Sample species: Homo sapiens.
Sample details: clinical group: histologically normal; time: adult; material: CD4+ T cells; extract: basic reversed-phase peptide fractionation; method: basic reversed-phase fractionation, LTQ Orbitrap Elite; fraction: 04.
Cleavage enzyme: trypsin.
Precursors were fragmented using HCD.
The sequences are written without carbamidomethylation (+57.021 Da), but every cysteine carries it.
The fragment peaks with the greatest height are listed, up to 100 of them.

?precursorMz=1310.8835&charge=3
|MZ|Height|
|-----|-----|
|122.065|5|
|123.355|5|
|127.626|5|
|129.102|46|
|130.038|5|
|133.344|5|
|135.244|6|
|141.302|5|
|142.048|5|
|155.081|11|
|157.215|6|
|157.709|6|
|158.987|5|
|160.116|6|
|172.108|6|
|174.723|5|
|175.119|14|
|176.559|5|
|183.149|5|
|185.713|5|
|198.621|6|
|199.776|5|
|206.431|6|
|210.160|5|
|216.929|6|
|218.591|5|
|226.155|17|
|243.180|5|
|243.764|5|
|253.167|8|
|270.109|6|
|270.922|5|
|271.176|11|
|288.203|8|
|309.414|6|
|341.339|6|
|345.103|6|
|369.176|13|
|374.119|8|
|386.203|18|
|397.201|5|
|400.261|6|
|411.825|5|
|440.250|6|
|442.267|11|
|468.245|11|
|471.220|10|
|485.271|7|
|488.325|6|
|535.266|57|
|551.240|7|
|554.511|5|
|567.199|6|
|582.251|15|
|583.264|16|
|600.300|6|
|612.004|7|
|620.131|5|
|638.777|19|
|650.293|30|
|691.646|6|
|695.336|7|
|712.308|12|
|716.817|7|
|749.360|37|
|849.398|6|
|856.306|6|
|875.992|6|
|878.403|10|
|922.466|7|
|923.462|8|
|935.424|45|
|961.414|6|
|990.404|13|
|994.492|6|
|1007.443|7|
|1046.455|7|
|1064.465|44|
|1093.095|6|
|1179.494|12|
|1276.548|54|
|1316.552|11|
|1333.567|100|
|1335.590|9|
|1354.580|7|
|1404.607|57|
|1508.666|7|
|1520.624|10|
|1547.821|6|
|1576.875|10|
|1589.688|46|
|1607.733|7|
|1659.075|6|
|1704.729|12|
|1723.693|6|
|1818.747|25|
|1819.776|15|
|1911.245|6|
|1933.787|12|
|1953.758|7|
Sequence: [Carbamyl]-KVDVDEYDENKFVDEEDGGDGQAGPDEGEVDSCLR [0.99]
Modified residues: carbamylation on the N-terminus
Theoretical neutral mass: 3929.6294 Da
Intensity explained: 61%
Cleavages seen: 20 of 34
Source protein: Actin-related protein 2/3 complex subunit 5 (ARPC5, O15511)
Protein positions: 13-47
Species: Homo sapiens
Measured neutral mass: 3929.629 Da
Assignments: {"155.081": "internal GP", "172.108": "b1", "175.119": "y1", "243.180": "a2", "253.167": "b2-H2O", "270.109": "internal GPD", "271.176": "b2", "288.203": "y2", "345.103": "internal DGGD", "369.176": "b3-NH3", "374.119": "internal DEE", "386.203": "b3", "468.245": "b4-NH3", "485.271": "b4", "535.266": "y4", "600.300": "b5", "638.777": "y11^2", "650.293": "y5", "712.308": "b6-NH3", "749.360": "y6", "878.403": "y7", "935.424": "y8", "990.404": "b8-NH3", "1046.455": "y9-H2O", "1064.465": "y9", "1179.494": "y10", "1276.548": "y11", "1316.552": "y12-NH3", "1333.567": "y12", "1404.607": "y13", "1508.666": "b12-NH3", "1589.688": "y15", "1607.733": "b13-NH3", "1723.693": "y31^2", "1818.747": "y18", "1933.787": "y19"}